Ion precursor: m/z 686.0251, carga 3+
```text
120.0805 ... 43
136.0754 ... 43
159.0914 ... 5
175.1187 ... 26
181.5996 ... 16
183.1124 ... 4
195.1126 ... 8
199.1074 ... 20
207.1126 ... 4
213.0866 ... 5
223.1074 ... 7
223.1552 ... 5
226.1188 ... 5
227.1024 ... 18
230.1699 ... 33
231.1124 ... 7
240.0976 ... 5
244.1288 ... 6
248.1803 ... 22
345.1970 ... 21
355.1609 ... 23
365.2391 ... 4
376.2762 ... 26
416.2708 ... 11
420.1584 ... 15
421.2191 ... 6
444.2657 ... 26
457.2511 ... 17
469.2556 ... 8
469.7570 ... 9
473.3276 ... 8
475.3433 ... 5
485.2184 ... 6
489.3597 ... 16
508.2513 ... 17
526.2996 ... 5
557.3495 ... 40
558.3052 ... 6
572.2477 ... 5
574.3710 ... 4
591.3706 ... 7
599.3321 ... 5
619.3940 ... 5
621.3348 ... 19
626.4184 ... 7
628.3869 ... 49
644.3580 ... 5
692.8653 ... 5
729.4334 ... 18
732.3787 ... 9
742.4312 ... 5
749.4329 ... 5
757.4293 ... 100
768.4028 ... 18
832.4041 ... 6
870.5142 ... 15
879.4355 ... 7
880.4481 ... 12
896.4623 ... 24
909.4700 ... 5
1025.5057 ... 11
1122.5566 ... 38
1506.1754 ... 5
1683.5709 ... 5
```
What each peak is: 175.1187 y1 +R | 485.2184 y3 +YM[Oxidation] | 572.2477 y4 +S | 832.4041 y6 +FL | 345.1970 b1 +[TMT6plex]-D | 444.2657 b2 +V | 557.3495 b3 +L | 628.3869 b4 +A | 757.4293 b5 +E | 870.5142 b6 +I | 421.2191 y3-CH4SO | 508.2513 y4-CH4SO | 621.3348 y5-CH4SO | 768.4028 y6-CH4SO | 896.4623 y7-CH4SO | 1025.5057 y8-CH4SO | 1122.5566 y9-CH4SO | 416.2708 a2 | 729.4334 a5 | 199.1074 int PE-CO | 227.1024 int PE | 355.1609 int PEQ | 120.0805 Imm-F | 136.0754 Imm-Y | 230.1699 tag ion
Call: [TMT6plex]-DVLAEIPEQFLSYM[Oxidation]R
Estimated probability: 99%
Other contenders: n/a
Modified residues: a TMT 6/10/11-plex tag on the N-terminus and oxidation on M14 | Chemical formula: C90[13C]4H147N20[15N]O28S | Calculated monoisotopic mass: 2055.0550 Da | From protein: Copine-8 (Cpne8, B5DEX3) | Residues: 539-553 | Taxon: Rattus norvegicus

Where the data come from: The specimen is from Rattus norvegicus. Sample details: material: whole brain. Enzyme: trypsin. Instrument: Orbitrap Fusion (fragmentation by HCD).